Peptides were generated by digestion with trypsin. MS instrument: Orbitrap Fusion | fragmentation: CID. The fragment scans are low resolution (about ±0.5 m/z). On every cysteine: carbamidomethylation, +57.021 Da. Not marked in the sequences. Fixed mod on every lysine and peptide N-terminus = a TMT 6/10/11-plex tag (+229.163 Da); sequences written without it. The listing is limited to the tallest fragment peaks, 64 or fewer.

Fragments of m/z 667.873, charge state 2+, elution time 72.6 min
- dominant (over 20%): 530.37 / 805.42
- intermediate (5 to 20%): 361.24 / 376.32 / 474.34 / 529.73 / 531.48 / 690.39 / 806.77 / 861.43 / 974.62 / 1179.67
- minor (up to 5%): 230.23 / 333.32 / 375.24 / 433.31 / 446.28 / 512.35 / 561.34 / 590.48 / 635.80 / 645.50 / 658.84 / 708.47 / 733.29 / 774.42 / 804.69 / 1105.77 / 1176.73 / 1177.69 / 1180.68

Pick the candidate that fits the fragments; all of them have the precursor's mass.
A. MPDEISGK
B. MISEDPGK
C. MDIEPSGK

Pick B, MISEDPGK. Matching b and y ions: 4 for A, 12 for B and 4 for C.

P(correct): 0.99
Labelled peaks:
ion	m/z
a1	333.32
b1	361.24
y1	376.32
y2	433.31
a2	446.28
b2	474.34
y3-H2O	512.35
y3	530.37
y3 isotope	531.48
b3	561.34
y4	645.50
prec-H2O²⁺	658.84
b4	690.39
b5	805.42
y6	861.43
y7	974.62